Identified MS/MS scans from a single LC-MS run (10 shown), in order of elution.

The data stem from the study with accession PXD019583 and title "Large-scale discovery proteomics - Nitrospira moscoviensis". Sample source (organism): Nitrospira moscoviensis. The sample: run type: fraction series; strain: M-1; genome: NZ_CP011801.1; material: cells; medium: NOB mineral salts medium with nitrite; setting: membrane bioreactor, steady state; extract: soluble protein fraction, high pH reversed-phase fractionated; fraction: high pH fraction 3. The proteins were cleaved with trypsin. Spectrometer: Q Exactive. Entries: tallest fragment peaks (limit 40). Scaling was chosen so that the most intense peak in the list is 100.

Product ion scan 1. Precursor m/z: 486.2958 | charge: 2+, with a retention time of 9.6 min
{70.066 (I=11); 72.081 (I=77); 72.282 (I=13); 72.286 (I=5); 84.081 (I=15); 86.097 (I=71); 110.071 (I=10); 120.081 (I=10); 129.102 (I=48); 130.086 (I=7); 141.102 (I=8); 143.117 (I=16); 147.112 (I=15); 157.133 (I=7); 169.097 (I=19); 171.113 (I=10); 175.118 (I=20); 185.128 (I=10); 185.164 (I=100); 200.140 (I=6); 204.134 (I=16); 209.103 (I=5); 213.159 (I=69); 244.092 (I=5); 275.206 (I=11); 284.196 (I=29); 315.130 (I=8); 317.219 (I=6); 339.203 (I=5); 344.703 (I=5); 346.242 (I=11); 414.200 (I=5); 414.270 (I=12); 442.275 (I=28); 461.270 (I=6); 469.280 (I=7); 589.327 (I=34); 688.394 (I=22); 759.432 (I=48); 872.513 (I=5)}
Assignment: VLAVGADAKK, probability 0.99
Calculated mass: 970.5811 Da; Neutral mass: 970.577 Da; Stretches of unproven order: G5-A6
Assigned peaks:
72.081  V immonium
84.081  K-NH3 immonium
86.097  L/I immonium
129.102  y1-H2O
130.086  y1-NH3
143.117  int AV-CO
147.112  y1
157.133  int LA-CO
171.113  int AV
185.128  int LA
185.164  a2
200.140  int AK
213.159  b2
244.092  int GAD
275.206  y2
284.196  b3
315.130  int GADA
344.703  y7 2+
346.242  y3
461.270  y4
589.327  y6
688.394  y7
759.432  y8
872.513  y9

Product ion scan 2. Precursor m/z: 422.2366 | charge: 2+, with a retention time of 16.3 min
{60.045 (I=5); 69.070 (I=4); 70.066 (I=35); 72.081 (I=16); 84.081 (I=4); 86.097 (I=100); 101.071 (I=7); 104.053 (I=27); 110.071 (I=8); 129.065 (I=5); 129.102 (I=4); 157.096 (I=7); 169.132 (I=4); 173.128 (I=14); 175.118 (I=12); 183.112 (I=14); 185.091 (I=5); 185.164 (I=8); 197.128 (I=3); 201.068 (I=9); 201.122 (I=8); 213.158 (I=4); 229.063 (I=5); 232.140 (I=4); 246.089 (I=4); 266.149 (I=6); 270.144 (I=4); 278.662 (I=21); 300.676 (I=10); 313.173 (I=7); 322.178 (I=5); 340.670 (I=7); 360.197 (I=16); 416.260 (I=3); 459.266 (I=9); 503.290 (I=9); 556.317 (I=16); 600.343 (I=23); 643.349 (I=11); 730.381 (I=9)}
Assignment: ISSPVQGR, probability 0.99
Calculated mass: 842.4610 Da; Neutral mass: 842.459 Da; Stretches of unproven order: none
Assigned peaks:
60.045  S immonium
70.066  P immonium
72.081  V immonium
86.097  L/I immonium
101.071  Q immonium
157.096  int SP-CO
169.132  int PV-CO
173.128  a2
175.118  y1
183.112  b2-H2O
185.091  int SP
197.128  int PV
201.122  b2
232.140  y2
270.144  b3-H2O
278.662  y5 2+
313.173  y6-H2O 2+
322.178  y6 2+
360.197  y3
459.266  y4
556.317  y5
643.349  y6
730.381  y7

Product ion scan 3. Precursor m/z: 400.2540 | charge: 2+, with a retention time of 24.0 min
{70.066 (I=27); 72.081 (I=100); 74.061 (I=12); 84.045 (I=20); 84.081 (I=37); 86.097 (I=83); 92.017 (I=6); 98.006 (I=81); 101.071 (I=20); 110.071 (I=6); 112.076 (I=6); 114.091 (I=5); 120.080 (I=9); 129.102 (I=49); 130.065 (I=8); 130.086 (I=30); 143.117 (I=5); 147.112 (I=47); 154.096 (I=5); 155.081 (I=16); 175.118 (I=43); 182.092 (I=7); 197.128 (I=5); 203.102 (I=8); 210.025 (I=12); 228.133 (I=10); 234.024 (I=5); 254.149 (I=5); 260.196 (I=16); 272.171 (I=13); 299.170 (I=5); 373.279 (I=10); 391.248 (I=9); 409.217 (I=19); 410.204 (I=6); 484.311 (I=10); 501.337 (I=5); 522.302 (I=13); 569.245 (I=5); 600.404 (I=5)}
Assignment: QAVQLLK, probability 0.99
Calculated mass: 798.4963 Da; Neutral mass: 798.493 Da; Stretches of unproven order: Q1-A2
Assigned peaks:
72.081  V immonium
84.045  Q-NH3 immonium
84.081  K-NH3 immonium
86.097  L/I immonium
101.071  a1
129.102  y1-H2O
130.086  y1-NH3
147.112  y1
182.092  b2-H2O
228.133  int VQ
260.196  y2
299.170  b3
373.279  y3
391.248  precursor-H2O 2+
409.217  b4-H2O
410.204  b4-NH3
484.311  y4-NH3
501.337  y4
522.302  b5-H2O
600.404  y5

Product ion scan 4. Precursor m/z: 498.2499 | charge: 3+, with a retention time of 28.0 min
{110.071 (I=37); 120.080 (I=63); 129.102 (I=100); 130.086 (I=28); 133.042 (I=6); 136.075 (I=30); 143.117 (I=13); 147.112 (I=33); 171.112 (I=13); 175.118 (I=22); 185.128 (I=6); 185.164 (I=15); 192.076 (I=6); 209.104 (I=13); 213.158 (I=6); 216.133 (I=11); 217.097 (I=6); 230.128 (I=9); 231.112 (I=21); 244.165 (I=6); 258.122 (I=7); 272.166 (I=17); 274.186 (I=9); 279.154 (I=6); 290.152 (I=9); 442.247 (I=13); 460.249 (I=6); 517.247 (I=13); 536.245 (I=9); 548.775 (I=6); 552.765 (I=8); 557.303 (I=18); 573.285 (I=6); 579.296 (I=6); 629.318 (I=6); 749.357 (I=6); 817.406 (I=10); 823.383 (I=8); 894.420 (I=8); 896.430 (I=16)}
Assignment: QFIAHFEEESKK, probability 0.90
Calculated mass: 1491.7358 Da; Neutral mass: 1491.728 Da; Stretches of unproven order: Q1-I3, E7-K11
Assigned peaks:
110.071  H immonium
120.080  F immonium
129.102  y1-H2O
130.086  y1-NH3
147.112  y1
258.122  b2-H2O
290.152  b5-H2O 2+
442.247  b4-H2O
460.249  b4
517.247  y8 2+
552.765  y9 2+
579.296  b5-H2O
749.357  y6
896.430  y7

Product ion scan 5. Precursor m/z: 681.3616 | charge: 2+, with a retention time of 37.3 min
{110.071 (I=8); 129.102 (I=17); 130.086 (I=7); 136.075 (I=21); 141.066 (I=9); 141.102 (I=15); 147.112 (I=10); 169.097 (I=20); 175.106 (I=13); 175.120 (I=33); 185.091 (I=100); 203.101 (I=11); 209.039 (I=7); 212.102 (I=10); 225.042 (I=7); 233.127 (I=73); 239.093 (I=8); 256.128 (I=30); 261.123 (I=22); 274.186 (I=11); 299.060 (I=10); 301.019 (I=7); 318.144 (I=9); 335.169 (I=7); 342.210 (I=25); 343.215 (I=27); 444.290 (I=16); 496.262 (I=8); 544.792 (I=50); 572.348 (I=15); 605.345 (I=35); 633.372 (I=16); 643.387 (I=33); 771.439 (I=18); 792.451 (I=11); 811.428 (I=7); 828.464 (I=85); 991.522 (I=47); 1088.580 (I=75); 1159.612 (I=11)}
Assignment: TTAPYGQAQGIVR, probability 0.99
Calculated mass: 1360.7099 Da; Neutral mass: 1360.709 Da; Stretches of unproven order: G10-I11
Assigned peaks:
136.075  Y immonium
141.102  int AP-CO
169.097  int AP
175.106  a2
175.120  y1
185.091  b2-H2O
203.101  b2
233.127  int PY-CO
256.128  b3-H2O
261.123  int PY
274.186  y2
318.144  int PYG
444.290  y4
496.262  y9 2+
544.792  y10 2+
572.348  y5
643.387  y6
771.439  y7
811.428  y8-NH3
828.464  y8
991.522  y9
1088.580  y10
1159.612  y11

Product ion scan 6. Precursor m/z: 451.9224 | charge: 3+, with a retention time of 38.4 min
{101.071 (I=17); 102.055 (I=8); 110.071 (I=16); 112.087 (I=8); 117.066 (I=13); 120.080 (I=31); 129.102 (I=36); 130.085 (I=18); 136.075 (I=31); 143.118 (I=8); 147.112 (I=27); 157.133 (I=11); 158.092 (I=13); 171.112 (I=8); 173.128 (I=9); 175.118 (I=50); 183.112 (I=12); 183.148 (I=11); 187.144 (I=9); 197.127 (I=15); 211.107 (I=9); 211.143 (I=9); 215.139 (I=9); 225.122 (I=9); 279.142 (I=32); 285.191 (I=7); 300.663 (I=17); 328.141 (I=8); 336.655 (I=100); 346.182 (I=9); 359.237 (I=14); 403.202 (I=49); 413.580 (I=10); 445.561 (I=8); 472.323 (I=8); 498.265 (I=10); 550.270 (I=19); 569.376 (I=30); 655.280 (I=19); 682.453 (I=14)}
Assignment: DRREDIPLLAR, probability 0.99
Calculated mass: 1352.7524 Da; Neutral mass: 1352.745 Da; Stretches of unproven order: R2-E4, L9-A10
Assigned peaks:
102.055  E immonium
112.087  R-NH3 immonium
158.092  y1-NH3
175.118  y1
183.148  int IP-CO
211.143  int IP
279.142  b4 2+
285.191  y5 2+
328.141  b5-NH3 2+
336.655  b5 2+
359.237  y3
413.580  y10 3+
472.323  y4
498.265  b8 2+
569.376  y5
655.280  b5-NH3
682.453  y6

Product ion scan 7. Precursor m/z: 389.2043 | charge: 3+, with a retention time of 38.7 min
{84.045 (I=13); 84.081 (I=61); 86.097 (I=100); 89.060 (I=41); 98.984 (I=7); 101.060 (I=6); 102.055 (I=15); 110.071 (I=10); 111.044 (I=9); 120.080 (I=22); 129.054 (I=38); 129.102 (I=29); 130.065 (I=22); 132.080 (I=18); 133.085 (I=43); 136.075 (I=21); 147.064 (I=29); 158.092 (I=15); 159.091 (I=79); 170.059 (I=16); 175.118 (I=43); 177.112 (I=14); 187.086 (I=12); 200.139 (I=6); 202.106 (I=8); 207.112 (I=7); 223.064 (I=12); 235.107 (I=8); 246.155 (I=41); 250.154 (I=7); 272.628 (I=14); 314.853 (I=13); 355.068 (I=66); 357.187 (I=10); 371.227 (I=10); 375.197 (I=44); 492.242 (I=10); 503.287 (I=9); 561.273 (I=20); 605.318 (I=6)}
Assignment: KAYELWEAR, probability 0.99
Calculated mass: 1164.5928 Da; Neutral mass: 1164.591 Da; Stretches of unproven order: K1-A2, Y3-E4
Assigned peaks:
84.045  E-H2O immonium
84.081  K-NH3 immonium
86.097  L/I immonium
102.055  E immonium
136.075  Y immonium
158.092  y1-NH3
159.091  W immonium
175.118  y1
200.139  b2
207.112  int AY-CO
235.107  int AY
246.155  y2
272.628  y4-NH3 2+
357.187  y3-H2O
375.197  y3
492.242  b4
561.273  y4
605.318  b5

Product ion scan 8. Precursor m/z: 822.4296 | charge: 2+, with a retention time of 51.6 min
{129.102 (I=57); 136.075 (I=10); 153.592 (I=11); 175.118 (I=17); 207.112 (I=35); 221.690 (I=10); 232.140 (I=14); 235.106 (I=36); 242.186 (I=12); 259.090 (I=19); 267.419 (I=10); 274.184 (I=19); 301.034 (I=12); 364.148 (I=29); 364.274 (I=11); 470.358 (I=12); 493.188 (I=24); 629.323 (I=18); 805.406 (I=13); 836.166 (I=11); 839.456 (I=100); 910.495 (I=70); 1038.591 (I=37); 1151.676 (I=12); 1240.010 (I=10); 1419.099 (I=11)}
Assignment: AYEELKAPLPEEVR, probability 0.99
Calculated mass: 1642.8566 Da; Neutral mass: 1642.845 Da; Stretches of unproven order: A1-Y2, P8-L9, P10-E12
Assigned peaks:
136.075  Y immonium
175.118  y1
207.112  a2
235.106  b2
242.186  int LK
259.090  int EE
274.184  y2
364.148  b3
493.188  b4
629.323  y5
805.406  b7
839.456  y7
910.495  y8
1038.591  y9
1151.676  y10

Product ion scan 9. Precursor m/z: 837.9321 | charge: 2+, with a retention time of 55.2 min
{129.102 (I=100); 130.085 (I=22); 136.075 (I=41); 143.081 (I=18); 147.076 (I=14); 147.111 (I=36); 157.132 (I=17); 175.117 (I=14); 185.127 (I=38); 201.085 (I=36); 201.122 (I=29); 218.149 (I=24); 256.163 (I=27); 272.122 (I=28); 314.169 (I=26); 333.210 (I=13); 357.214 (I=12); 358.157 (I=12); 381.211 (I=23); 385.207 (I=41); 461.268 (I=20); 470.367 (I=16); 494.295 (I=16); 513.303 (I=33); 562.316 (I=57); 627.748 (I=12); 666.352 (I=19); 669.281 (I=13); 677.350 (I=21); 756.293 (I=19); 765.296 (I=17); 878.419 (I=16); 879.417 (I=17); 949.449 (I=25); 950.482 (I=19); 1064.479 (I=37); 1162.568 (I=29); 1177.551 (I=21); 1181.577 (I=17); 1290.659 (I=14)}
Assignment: KLGVDPDNGIGDLYAK, probability 0.90
Calculated mass: 1673.8625 Da; Neutral mass: 1673.850 Da; Stretches of unproven order: K1-D5, P6-D7, N8-I10, G11-D12
Assigned peaks:
129.102  y1-H2O
130.085  y1-NH3
136.075  Y immonium
147.111  y1
201.122  y2-NH3
218.149  y2
272.122  int GVD
381.211  y3
385.207  int LGVD
494.295  y4
513.303  b5
666.352  y6
879.417  b9-NH3
950.482  y9
1162.568  y11
1181.577  b12

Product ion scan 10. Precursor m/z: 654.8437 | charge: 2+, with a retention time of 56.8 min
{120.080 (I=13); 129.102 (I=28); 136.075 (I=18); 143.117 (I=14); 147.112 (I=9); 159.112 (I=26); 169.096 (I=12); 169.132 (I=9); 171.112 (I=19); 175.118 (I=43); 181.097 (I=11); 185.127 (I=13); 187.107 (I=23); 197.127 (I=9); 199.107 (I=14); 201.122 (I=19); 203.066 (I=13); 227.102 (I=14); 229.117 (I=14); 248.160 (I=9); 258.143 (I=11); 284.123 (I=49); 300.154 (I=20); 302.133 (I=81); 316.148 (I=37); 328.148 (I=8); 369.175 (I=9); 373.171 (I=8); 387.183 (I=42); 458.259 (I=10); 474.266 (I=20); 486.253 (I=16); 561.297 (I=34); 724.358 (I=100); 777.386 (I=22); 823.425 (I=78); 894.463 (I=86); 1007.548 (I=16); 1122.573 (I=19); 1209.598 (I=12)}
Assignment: VSDLAVYSGLER, probability 0.99
Calculated mass: 1307.6721 Da; Neutral mass: 1307.673 Da; Stretches of unproven order: G9-E11
Assigned peaks:
136.075  Y immonium
143.117  int AV-CO
159.112  a2
169.096  b2-H2O
171.112  int AV
175.118  y1
185.127  int LA
187.107  b2
201.122  int DL-CO
203.066  int SD
229.117  int DL
258.143  int SGL
284.123  b3-H2O
300.154  int DLA
302.133  b3
316.148  int SDL
387.183  int SDLA
458.259  a5
474.266  y4
486.253  b5
561.297  y5
724.358  y6
823.425  y7
894.463  y8
1007.548  y9
1122.573  y10
1209.598  y11